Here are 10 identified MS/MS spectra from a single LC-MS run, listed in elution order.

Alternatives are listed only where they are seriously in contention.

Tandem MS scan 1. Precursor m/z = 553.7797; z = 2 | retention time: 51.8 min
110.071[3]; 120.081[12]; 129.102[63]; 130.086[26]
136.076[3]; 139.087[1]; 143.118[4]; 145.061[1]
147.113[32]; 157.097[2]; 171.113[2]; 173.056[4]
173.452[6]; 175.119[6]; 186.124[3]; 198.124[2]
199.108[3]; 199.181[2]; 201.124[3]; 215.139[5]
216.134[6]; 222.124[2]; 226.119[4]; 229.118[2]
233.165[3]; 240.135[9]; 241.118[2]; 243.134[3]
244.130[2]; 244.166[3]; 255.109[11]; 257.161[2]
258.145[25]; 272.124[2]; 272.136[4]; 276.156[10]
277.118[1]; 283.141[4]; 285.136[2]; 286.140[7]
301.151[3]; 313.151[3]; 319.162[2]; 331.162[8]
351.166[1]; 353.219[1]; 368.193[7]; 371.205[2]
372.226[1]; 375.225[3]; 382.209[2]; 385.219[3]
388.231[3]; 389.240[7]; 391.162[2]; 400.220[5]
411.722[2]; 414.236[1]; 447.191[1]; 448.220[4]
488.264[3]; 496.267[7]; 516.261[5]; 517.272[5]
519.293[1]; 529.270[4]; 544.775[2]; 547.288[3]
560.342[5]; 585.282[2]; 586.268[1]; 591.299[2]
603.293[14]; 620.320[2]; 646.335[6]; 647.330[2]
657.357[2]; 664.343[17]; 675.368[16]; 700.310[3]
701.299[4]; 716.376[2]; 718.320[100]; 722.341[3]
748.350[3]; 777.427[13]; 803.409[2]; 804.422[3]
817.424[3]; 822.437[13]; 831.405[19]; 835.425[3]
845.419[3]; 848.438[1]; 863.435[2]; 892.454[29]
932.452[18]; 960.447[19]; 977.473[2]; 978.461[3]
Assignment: DRLMSDLEK
Certainty: confident
Modified residues: none; Formula: C45H79N13O17S; Theoretical neutral mass: 1105.5438 Da; Bond coverage: 8 of 8; Protein match: ATPase AAA-type core domain-containing protein (HMPREF0397_1667, D5REN2); Protein positions: 272-280; Protein's organism: Fusobacterium nucleatum; Measured neutral mass: 1105.545 Da
Matched peaks:
- y1-H2O, 129.102
- y1-NH3, 130.086
- y1, 147.113
- internal-DL-CO, 201.124
- internal-LE-CO, 215.139
- internal-DL, 229.118
- internal-LE, 243.134
- b2-NH3, 255.109
- y2-H2O, 258.145
- b2, 272.136
- y2, 276.156
- b3-NH3, 368.193
- b3, 385.219
- y3, 389.240
- internal-LMSD, 447.191
- a4, 488.264
- y8++, 496.267
- b4, 516.261
- p-H2O++, 544.775
- b5-H2O, 585.282
- b5-NH3, 586.268
- y5, 591.299
- b5, 603.293
- b6-H2O, 700.310
- b6-NH3, 701.299
- b6, 718.320
- y6, 722.341
- a7, 803.409
- b7, 831.405
- y7, 835.425
- a8, 932.452
- b8, 960.447

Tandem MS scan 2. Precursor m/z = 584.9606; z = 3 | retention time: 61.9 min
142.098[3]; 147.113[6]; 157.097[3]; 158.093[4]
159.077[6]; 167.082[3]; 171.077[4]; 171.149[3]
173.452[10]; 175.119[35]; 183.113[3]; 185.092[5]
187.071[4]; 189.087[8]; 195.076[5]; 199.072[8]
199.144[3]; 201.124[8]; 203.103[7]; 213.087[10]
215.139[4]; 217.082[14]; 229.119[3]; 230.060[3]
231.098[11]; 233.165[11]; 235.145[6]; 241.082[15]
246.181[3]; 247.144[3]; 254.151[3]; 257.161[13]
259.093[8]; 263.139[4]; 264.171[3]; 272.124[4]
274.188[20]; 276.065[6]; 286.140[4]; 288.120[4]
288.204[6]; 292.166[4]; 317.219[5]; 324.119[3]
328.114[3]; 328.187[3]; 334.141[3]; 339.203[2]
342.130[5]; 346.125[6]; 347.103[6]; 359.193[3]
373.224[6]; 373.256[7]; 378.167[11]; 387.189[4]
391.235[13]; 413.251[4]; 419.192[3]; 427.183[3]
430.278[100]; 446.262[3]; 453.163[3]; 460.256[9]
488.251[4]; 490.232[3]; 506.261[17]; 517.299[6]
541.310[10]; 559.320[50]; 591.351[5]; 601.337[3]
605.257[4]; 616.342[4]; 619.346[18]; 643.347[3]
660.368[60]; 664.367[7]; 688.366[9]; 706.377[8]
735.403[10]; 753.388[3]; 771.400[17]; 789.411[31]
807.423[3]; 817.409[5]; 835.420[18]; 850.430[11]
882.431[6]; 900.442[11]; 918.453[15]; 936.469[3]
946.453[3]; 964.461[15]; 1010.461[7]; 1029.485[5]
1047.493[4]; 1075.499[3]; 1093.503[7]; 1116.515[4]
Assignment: KYVDLSEEETEGVVR
Certainty: confident
Modified residues: none; Formula: C75H121N19O29; Theoretical neutral mass: 1751.8578 Da; Bond coverage: 13 of 14; Protein match: L-lysine 2,3-aminomutase (kamA, Q8RHX4); Protein positions: 38-52; Protein's organism: Fusobacterium nucleatum; Measured neutral mass: 1751.860 Da
Matched peaks:
- internal-GV, 157.097
- y1-NH3, 158.093
- internal-VV-CO, 171.149
- y1, 175.119
- internal-LS-H2O, 183.113
- internal-EG, 187.071
- internal-SE-CO, 189.087
- internal-SE-H2O, 199.072
- internal-VV, 199.144
- internal-LS, 201.124
- internal-ET-CO, 203.103
- internal-ET-H2O, 213.087
- internal-SE, 217.082
- internal-DL, 229.119
- internal-ET, 231.098
- internal-YV-CO, 235.145
- internal-EE-H2O, 241.082
- y2-NH3, 257.161
- internal-EE, 259.093
- internal-YV, 263.139
- a2, 264.171
- y2, 274.188
- internal-EGV, 286.140
- internal-TEG, 288.120
- b2, 292.166
- internal-SEE-H2O, 328.114
- internal-VDL, 328.187
- internal-SEE, 346.125
- b3-H2O, 373.224
- y3, 373.256
- internal-YVD, 378.167
- internal-TEGV, 387.189
- b3, 391.235
- y4-NH3, 413.251
- y4, 430.278
- b4-H2O, 488.251
- b4, 506.261
- y5-H2O, 541.310
- y5, 559.320
- a5, 591.351
- b5-H2O, 601.337
- b5, 619.346
- y6-NH3, 643.347
- y6, 660.368
- b6-H2O, 688.366
- b6, 706.377
- y7-H2O, 771.400
- y7, 789.411
- a7, 807.423
- b7-H2O, 817.409
- b7, 835.420
- y8-H2O, 900.442
- y8, 918.453
- a8, 936.469
- b8-H2O, 946.453
- b8, 964.461
- y9-H2O, 1029.485
- y9, 1047.493
- b9-H2O, 1075.499
- b9, 1093.503
- y10-H2O, 1116.515
Apparently also in the isolation window: SAC[+57.0215]DAFAEAVK, 2+, precursor 584.77. Ions: y1 147.113, b2 159.077, y2 246.181, y3 317.219, y4 446.262, y5 517.299, y6 664.367, y7 735.403, y8 850.430, y9 1010.461

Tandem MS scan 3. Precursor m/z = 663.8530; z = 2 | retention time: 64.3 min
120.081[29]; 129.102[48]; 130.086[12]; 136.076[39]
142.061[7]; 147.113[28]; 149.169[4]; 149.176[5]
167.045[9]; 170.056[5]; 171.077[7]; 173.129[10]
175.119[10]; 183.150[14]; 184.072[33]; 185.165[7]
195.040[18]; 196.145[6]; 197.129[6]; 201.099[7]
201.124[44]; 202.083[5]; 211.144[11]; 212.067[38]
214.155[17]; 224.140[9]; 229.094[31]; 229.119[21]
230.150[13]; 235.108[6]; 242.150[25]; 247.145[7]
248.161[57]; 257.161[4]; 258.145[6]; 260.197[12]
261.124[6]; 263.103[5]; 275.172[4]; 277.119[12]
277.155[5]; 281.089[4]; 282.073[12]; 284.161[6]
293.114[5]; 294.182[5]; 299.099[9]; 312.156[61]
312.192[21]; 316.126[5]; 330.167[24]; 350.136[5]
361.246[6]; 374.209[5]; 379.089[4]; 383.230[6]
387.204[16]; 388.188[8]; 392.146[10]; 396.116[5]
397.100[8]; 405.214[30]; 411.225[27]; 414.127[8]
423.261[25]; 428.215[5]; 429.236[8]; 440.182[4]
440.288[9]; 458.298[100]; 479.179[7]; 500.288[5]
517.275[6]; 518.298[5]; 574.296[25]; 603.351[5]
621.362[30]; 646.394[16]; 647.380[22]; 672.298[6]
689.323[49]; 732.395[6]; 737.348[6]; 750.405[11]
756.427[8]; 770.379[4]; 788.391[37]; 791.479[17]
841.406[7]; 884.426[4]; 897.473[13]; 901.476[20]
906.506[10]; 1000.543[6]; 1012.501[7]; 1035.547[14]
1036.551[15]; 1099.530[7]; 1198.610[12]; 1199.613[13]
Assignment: KYEDGTFVIVR
Certainty: probable
Modified residues: none; Formula: C61H95N15O18; Theoretical neutral mass: 1325.6980 Da; Bond coverage: 5 of 10; Protein match: Phosphatidylserine decarboxylase proenzyme (psd, Q8RGF2); Protein positions: 153-163; Protein's organism: Fusobacterium nucleatum; Measured neutral mass: 1325.691 Da
Matched peaks:
- Imm-F, 120.081
- Imm-Y, 136.076
- y1, 175.119
- y2-NH3, 257.161
- y7, 791.479
- y8, 906.506
- y9, 1035.547
- y9 isotope, 1036.551
- y10, 1198.610
- y10 isotope, 1199.613
Apparently also in the isolation window: NNSDFEYPITK, 2+, precursor 664.31. Ions: y1 147.113, b2 229.094, y2 248.161, b3 316.126, y3 361.246, y4 458.298, y5 621.362, y6 750.405, y7 897.473, y8 1012.501, y9 1099.530

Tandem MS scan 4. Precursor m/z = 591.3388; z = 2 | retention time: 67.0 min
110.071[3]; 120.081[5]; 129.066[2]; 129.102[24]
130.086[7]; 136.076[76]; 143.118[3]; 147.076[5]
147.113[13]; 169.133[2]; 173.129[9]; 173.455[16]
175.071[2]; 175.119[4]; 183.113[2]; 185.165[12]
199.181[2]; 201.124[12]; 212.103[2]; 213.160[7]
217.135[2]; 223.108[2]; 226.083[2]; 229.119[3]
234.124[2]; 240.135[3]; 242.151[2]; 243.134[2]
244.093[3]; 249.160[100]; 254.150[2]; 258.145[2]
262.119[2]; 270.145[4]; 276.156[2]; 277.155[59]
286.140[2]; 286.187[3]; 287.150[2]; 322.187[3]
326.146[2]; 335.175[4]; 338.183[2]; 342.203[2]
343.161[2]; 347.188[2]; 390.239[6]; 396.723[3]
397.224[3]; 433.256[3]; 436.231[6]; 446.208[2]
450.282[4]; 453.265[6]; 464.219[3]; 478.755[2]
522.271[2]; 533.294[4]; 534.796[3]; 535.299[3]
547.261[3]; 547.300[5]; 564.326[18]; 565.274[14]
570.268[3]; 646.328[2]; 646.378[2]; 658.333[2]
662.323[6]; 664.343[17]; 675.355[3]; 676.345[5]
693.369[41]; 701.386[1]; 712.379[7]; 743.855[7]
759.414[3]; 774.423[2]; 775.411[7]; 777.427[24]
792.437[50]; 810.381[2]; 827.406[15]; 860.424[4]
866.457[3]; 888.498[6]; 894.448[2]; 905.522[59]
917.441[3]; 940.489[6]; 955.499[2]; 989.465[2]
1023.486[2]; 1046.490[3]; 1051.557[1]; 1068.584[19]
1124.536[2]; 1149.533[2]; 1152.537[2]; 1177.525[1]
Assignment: IYLVENFRK
Certainty: confident
Modified residues: none; Formula: C56H88N14O14; Theoretical neutral mass: 1180.6604 Da; Bond coverage: 7 of 8; Protein match: Uncharacterized protein (HMPREF0397_0962, D5RCM7); Protein positions: 126-134; Protein's organism: Fusobacterium nucleatum; Measured neutral mass: 1180.663 Da
Matched peaks:
- Imm-F, 120.081
- y1-H2O, 129.102
- y1-NH3, 130.086
- Imm-Y, 136.076
- y1, 147.113
- internal-LV-CO, 185.165
- internal-VE-CO, 201.124
- internal-LV, 213.160
- internal-EN-H2O, 226.083
- internal-VE, 229.119
- internal-NF-CO, 234.124
- internal-EN, 244.093
- a2, 249.160
- internal-NF, 262.119
- b2, 277.155
- y2-NH3, 286.187
- y5-H2O++, 338.183
- internal-LVE, 342.203
- internal-VEN, 343.161
- y5++, 347.188
- b3, 390.239
- y6++, 396.723
- y3-NH3, 433.256
- y3, 450.282
- y7++, 453.265
- y8++, 534.796
- y8++ isotope, 535.299
- internal-ENFR, 547.261
- y4-NH3, 547.300
- y4, 564.326
- y5-H2O, 675.355
- y5-NH3, 676.345
- y5, 693.369
- y6-H2O, 774.423
- y6-NH3, 775.411
- y6, 792.437
- y7-NH3, 888.498
- y7, 905.522
- y8-NH3, 1051.557
- y8, 1068.584
Apparently also in the isolation window: SSIYSYRGPGLEEGMK, 3+, precursor 591.96. Ions: b2 175.071, y3 335.175, y4 464.219, y8 860.424, y9 917.441

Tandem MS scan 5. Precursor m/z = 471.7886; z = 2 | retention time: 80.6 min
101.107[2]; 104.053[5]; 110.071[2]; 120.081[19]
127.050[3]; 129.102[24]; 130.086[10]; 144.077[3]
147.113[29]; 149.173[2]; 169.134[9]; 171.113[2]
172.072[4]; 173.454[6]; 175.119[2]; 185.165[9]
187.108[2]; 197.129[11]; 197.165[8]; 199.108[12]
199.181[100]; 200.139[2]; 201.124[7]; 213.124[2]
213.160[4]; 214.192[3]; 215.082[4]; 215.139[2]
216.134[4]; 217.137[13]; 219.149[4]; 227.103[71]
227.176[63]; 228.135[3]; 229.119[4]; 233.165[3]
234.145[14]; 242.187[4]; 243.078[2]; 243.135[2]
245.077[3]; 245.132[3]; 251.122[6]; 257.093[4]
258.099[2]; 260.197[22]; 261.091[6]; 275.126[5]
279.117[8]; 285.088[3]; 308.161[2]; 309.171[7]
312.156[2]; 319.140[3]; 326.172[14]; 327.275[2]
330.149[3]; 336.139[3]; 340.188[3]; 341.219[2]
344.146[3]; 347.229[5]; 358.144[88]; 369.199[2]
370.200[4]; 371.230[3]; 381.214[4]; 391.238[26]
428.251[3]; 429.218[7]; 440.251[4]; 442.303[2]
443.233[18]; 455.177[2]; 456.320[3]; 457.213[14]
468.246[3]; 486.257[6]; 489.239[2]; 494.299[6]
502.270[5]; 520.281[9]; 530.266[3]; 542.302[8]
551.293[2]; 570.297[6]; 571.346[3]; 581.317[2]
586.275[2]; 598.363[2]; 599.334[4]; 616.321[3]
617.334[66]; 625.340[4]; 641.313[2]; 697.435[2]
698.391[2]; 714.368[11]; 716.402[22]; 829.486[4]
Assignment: ILVPEMIK
Certainty: confident
Modified residues: none; Formula: C44H79N9O11S; Theoretical neutral mass: 941.5620 Da; Bond coverage: 7 of 7; Protein match: TRAP transporter, DctM subunit (HMPREF0397_0436, D5RB51); Protein positions: 122-129; Protein's organism: Fusobacterium nucleatum; Measured neutral mass: 941.563 Da
Matched peaks:
- Imm-K, 101.107
- Imm-M, 104.053
- y1-H2O, 129.102
- y1-NH3, 130.086
- y1, 147.113
- a2, 199.181
- b2, 227.176
- y2-H2O, 242.187
- y2, 260.197
- internal-VPE-H2O, 308.161
- y5++, 309.171
- internal-VPE, 326.172
- internal-PEM, 358.144
- y3, 391.238
- internal-VPEM, 457.213
- y4-H2O, 502.270
- y4, 520.281
- y5, 617.334
- y6-H2O, 698.391
- y6, 716.402
- y7, 829.486
Apparently also in the isolation window: NGFMFISK, 2+, precursor 472.24. Ions: b2 172.072, y2 234.145, b3 319.140, y3 347.229, y4 494.299, y5 625.340

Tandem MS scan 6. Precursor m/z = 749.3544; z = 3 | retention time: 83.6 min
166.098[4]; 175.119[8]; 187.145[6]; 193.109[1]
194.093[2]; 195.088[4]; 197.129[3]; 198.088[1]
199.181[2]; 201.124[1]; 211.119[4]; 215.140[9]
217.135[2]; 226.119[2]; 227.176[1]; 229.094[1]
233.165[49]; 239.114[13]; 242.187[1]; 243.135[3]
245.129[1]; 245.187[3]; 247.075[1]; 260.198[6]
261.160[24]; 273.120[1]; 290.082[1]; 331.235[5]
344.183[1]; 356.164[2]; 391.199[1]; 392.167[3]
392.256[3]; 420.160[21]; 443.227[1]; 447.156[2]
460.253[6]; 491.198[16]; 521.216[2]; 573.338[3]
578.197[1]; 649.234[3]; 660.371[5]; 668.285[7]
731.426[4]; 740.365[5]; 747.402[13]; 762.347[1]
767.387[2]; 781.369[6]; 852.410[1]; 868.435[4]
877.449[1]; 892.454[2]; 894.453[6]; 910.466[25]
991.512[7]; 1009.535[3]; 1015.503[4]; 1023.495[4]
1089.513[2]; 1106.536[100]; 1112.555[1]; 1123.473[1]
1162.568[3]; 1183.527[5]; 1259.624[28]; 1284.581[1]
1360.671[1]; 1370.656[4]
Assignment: ELMDKYDNNNVYSSLGLDR
Certainty: confident
Modified residues: none; Formula: C95H148N26O35S; Theoretical neutral mass: 2245.0321 Da; Bond coverage: 9 of 18; Protein match: Organic solvent tolerance protein OstA (HMPREF0397_0253, D5RAL8); Protein positions: 338-356; Protein's organism: Fusobacterium nucleatum; Measured neutral mass: 2245.041 Da
Matched peaks:
- y1, 175.119
- internal-SL, 201.124
- a2, 215.140
- internal-NN, 229.094
- b2, 243.135
- internal-MD, 247.075
- y2-NH3, 273.120
- b3-H2O, 356.164
- y4-NH3, 443.227
- y4, 460.253
- y5, 573.338
- y6, 660.371
- y7, 747.402
- b6-H2O, 762.347
- y8-H2O, 892.454
- y8, 910.466
- y9, 1009.535
- b9, 1123.473

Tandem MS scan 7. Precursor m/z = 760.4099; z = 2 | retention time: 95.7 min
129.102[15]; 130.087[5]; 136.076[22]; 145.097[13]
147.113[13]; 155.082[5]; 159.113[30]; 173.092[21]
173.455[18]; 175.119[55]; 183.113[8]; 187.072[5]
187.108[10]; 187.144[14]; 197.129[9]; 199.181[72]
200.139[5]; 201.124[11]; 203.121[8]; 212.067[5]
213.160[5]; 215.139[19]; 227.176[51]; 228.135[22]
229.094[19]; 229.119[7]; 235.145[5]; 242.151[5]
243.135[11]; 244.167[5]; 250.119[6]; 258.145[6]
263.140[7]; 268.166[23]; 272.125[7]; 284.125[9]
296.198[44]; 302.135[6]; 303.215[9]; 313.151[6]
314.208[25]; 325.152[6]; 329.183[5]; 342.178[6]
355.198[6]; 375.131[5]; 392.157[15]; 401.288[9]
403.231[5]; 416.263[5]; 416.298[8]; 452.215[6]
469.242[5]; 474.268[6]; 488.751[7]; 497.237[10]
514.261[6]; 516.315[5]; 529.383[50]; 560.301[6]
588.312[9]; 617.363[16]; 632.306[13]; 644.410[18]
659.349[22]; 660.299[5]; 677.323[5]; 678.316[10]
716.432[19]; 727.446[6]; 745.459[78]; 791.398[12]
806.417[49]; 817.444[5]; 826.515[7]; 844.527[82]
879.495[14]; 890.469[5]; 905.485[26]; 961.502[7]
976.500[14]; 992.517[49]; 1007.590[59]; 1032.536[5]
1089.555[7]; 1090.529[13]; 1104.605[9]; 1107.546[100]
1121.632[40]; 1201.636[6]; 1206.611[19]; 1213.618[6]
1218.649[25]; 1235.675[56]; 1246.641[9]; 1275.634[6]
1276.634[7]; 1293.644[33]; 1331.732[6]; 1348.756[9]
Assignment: ILSVDSVFANAIDR
Certainty: confident
Modified residues: none; Formula: C67H110N18O22; Theoretical neutral mass: 1518.8042 Da; Bond coverage: 11 of 13; Protein match: Ribose-phosphate pyrophosphokinase (prs, Q8RHM2); Protein positions: 291-304; Protein's organism: Fusobacterium nucleatum; Measured neutral mass: 1518.805 Da
Matched peaks:
- y1, 175.119
- a2, 199.181
- b2, 227.176
- internal-SVD-H2O, 284.125
- b3-H2O, 296.198
- internal-SVD, 302.135
- b3, 314.208
- y3, 403.231
- y4, 474.268
- y5, 588.312
- y6, 659.349
- y7, 806.417
- y8, 905.485
- y9, 992.517
- y10, 1107.546
- y11, 1206.611
- y12-H2O, 1275.634
- y12-H2O isotope, 1276.634
- y12, 1293.644
Apparently also in the isolation window: ATINNYVTDLLRK, 2+, precursor 760.93. Ions: y1 147.113, b2 173.092, y2 303.215, y3 416.298, b5 514.261, y4 529.383, y5 644.410, b6 677.323, y6 745.459, y7 844.527, y8 1007.590, y9 1121.632, y10 1235.675, y11 1348.756

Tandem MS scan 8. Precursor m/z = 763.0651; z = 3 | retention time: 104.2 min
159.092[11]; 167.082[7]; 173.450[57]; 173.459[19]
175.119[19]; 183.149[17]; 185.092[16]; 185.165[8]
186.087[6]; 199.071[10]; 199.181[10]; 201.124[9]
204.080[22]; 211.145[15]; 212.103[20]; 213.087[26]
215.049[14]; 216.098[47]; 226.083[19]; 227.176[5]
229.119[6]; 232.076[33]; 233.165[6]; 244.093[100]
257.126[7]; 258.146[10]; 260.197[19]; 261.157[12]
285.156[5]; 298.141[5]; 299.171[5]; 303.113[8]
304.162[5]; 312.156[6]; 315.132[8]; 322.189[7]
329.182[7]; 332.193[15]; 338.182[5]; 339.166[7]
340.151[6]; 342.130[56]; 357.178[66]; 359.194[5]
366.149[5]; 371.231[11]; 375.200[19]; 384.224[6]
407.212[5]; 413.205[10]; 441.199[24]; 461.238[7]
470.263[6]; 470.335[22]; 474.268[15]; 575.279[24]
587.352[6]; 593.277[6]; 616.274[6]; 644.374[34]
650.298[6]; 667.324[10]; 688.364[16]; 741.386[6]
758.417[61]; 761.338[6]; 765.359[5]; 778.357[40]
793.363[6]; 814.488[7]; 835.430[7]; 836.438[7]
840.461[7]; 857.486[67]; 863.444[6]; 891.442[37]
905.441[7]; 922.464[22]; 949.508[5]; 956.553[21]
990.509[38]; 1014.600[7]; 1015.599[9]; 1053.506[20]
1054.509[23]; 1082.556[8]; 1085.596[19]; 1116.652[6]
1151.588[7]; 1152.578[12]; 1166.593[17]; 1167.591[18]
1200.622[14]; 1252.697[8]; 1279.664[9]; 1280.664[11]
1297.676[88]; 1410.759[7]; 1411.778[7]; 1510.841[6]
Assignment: KFMDAGQLVPDEVVNGLVAER
Certainty: confident
Modified residues: none; Formula: C100H163N27O32S; Theoretical neutral mass: 2286.1678 Da; Bond coverage: 17 of 20; Protein match: Adenylate kinase (adk, D5RBQ3); Protein positions: 54-74; Protein's organism: Fusobacterium nucleatum; Measured neutral mass: 2286.173 Da
Matched peaks:
- y1, 175.119
- internal-AGQ, 257.126
- internal-NGL, 285.156
- internal-GQL, 299.171
- y2, 304.162
- internal-VPD, 312.156
- internal-PDE, 342.130
- y3, 375.200
- internal-VNGL, 384.224
- b3, 407.212
- internal-VPDE, 441.199
- y9-NH3++, 470.263
- y4, 474.268
- y5, 587.352
- b5, 593.277
- y6, 644.374
- b6, 650.298
- y7-NH3, 741.386
- y7, 758.417
- b7, 778.357
- y8-NH3, 840.461
- y8, 857.486
- a8, 863.444
- b8, 891.442
- y9, 956.553
- b9, 990.509
- y10, 1085.596
- y11, 1200.622
- y12-H2O, 1279.664
- y12-H2O isotope, 1280.664
- y12, 1297.676
Apparently also in the isolation window: NEIIMSFINEANK, 2+, precursor 761.88. Ions: b2 244.093, y2 261.157, y3 332.193, b3 357.178, y4 461.238, y5 575.279, y6 688.364, y7 835.430, y8 922.464, y9 1053.506, y10 1166.593

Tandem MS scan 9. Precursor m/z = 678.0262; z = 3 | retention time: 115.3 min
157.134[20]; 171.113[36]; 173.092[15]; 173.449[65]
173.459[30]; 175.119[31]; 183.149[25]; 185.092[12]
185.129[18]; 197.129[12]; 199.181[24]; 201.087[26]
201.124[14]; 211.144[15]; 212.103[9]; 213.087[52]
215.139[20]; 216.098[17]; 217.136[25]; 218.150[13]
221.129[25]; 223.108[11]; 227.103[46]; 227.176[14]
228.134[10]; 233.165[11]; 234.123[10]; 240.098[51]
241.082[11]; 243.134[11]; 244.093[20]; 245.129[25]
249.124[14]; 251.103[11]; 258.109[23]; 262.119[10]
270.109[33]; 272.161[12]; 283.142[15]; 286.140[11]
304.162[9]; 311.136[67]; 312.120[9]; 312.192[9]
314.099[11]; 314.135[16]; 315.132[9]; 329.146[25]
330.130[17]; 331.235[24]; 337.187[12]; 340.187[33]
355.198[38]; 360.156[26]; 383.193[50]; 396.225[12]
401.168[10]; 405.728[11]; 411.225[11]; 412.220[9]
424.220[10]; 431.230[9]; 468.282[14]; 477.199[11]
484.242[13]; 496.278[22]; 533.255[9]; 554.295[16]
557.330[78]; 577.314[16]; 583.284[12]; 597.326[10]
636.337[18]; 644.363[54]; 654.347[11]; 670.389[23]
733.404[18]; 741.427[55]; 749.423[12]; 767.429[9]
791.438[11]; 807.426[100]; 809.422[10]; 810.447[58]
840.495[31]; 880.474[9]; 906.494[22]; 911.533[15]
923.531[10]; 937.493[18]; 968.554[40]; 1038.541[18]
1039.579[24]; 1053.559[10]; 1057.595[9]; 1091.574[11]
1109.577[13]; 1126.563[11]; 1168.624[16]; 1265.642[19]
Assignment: GITPDGIIPDFVYSPEIAK
Certainty: confident
Modified residues: none; Formula: C95H146N20O29; Theoretical neutral mass: 2031.0565 Da; Bond coverage: 12 of 18; Protein match: peptidylprolyl isomerase (HMPREF0397_0661, D5RBS6); Protein positions: 485-503; Protein's organism: Fusobacterium nucleatum; Measured neutral mass: 2031.057 Da
Matched peaks:
- b2, 171.113
- y2-NH3, 201.124
- y2, 218.150
- internal-PDG, 270.109
- b3, 272.161
- internal-DGI, 286.140
- internal-ITP, 312.192
- internal-TPD, 314.135
- y3, 331.235
- internal-PEI, 340.187
- internal-PDF, 360.156
- internal-PDGI, 383.193
- internal-PEIA, 411.225
- internal-YSPE, 477.199
- b5, 484.242
- internal-PDGII, 496.278
- y5, 557.330
- b7-H2O, 636.337
- y6, 644.363
- b7, 654.347
- b8-H2O, 749.423
- b8, 767.429
- y7, 807.426
- y8, 906.494
- y9, 1053.559
- y11, 1265.642

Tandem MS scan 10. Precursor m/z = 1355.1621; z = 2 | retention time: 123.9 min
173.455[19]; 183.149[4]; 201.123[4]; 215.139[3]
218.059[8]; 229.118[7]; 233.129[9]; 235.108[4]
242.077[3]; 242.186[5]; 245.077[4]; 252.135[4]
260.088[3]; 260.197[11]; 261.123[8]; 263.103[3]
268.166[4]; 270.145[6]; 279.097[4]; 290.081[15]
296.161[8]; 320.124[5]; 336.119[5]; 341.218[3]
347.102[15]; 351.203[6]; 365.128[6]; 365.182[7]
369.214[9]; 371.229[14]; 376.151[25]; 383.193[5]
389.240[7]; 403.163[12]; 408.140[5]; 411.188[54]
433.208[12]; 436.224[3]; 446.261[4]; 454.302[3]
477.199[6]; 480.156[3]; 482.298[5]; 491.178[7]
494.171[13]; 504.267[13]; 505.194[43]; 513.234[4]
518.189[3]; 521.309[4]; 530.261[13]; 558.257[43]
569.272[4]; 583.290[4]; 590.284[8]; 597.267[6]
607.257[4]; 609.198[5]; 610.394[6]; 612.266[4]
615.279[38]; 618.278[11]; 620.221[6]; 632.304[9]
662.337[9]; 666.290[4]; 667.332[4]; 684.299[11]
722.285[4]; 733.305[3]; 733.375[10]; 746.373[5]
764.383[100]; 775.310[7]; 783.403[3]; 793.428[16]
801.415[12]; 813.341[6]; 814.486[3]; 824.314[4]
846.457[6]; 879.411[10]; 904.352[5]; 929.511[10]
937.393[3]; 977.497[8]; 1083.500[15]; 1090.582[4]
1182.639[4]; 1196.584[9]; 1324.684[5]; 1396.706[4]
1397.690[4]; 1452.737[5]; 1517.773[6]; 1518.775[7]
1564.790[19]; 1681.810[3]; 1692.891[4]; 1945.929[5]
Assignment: [-17.0265]-QALDFGC[+57.0215]EIKPATVLGFDPYDEIK
Certainty: confident
Modified residues: cyclisation to pyroglutamate on the N-terminus and carbamidomethylation on C7; Formula: C124H185N27O39S; Theoretical neutral mass: 2708.3044 Da; Bond coverage: 17 of 23; Protein match: Pyridine nucleotide-disulfide oxidoreductase (trxB2, D5RD10); Protein positions: 69-92; Protein's organism: Fusobacterium nucleatum; Measured neutral mass: 2708.310 Da
Matched peaks:
- internal-TV, 201.123
- internal-GC[+57.0215], 218.059
- internal-LD, 229.118
- internal-PY-CO, 233.129
- internal-DF-CO, 235.108
- y2-H2O, 242.186
- internal-DE, 245.077
- internal-PAT-H2O, 252.135
- y2, 260.197
- internal-PY, 261.123
- internal-DF, 263.103
- a3, 268.166
- internal-PAT, 270.145
- internal-YD, 279.097
- internal-C[+57.0215]E, 290.081
- b3, 296.161
- internal-DFG, 320.124
- internal-GC[+57.0215]E, 347.102
- internal-FGC[+57.0215], 365.128
- internal-PATV, 369.214
- y3-H2O, 371.229
- internal-DPY, 376.151
- a4, 383.193
- y3, 389.240
- internal-C[+57.0215]EI, 403.163
- internal-YDE, 408.140
- b4, 411.188
- internal-LDFG, 433.208
- internal-DFGC[+57.0215], 480.156
- internal-PATVL, 482.298
- internal-DPYD, 491.178
- internal-FGC[+57.0215]E, 494.171
- y4, 504.267
- internal-PYDE, 505.194
- a5, 530.261
- b5, 558.257
- b6-H2O, 597.267
- b6, 615.279
- internal-PYDEI, 618.278
- y5, 667.332
- y6-H2O, 746.373
- y6, 764.383
- b7, 775.310
- y7, 879.411
- b8, 904.352
- y9, 1083.500
- y10, 1196.584
- y12, 1396.706
- y14, 1564.790
- y15, 1692.891
- b18, 1945.929

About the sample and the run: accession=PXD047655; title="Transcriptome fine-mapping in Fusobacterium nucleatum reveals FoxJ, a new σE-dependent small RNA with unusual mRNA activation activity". Species sampled: Fusobacterium nucleatum subsp. nucleatum ATCC 23726. Sample details: strain: ATCC 23726; material: cells; genome: NZ_CP028109.1. The digesting enzyme was trypsin. MS instrument: Orbitrap Fusion | fragmentation: HCD.